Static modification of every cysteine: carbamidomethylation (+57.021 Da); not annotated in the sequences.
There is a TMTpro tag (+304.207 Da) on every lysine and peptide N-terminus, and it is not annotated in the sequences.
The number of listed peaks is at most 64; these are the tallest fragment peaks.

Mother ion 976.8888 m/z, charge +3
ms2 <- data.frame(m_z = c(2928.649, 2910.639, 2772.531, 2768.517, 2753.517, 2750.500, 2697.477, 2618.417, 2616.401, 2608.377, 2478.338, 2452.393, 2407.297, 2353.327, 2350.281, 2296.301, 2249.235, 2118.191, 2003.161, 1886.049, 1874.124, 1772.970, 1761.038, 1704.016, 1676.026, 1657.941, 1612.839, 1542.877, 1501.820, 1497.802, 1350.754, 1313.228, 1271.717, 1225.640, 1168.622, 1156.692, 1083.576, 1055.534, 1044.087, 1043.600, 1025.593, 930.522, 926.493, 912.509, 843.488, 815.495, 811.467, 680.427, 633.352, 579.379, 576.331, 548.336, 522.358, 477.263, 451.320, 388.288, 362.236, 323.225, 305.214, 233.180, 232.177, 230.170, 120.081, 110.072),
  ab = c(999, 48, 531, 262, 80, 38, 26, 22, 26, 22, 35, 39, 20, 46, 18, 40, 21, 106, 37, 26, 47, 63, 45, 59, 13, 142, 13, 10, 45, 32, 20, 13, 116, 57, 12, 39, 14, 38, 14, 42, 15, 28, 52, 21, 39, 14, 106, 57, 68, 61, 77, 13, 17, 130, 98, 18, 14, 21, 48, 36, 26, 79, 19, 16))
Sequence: GDVGPLSLIDKGLEDMTGAK 99%
Matched intensity: 67%; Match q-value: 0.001; Protein: Reticulon (RTN1, A0A9F2WD47); Location: 129-148
What each peak is:
| m/z | ion |
|---|---|
| 2928.649 | parent |
| 1657.941 | y10 |
| 477.263 | b2 |
| 1271.717 | b10 |
| 811.467 | y5 |
| 2118.191 | b15 |
| 451.320 | y1 |
| 576.331 | b3 |
| 633.352 | b4 |
| 1772.970 | y11 |
| 579.379 | y3 |
| 1704.016 | b11 |
| 680.427 | y4 |
| 1225.640 | y9 |
| 926.493 | y6 |
| 305.214 | whole tag |
| 1874.124 | b13 |
| 2353.327 | y17 |
| 1761.038 | b12 |
| 1043.600 | b8 |
| 2296.301 | y16 |
| 2452.393 | y18 |
| 843.488 | b6 |
| 1156.692 | b9 |
| 1055.534 | y7 |
| 2003.161 | b14 |
| 2478.338 | b19 |
| 930.522 | b7 |
| 1886.049 | y12 |
| 2249.235 | b16 |
| 912.509 | b7-H2O |
| 2407.297 | b18 |
| 2350.281 | b17 |
| 522.358 | y2 |
| 1025.593 | b8-H2O |
| 362.236 | b1 |
| 815.495 | a6 |
| 548.336 | a3 |
| 1676.026 | a11 |
| 1168.622 | y8 |

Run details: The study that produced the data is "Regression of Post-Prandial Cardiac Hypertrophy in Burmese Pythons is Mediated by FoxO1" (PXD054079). The biological source of the sample is Python bivittatus. Experimental condition: material: heart ventricle tissue; mixed: pooled feeding timepoints (TMT multiplex). Proteins were proteolysed with trypsin. MS/MS acquired on Q Exactive HF-X. Fragment peaks have been charge-reduced to 1+ wherever their charge could be determined.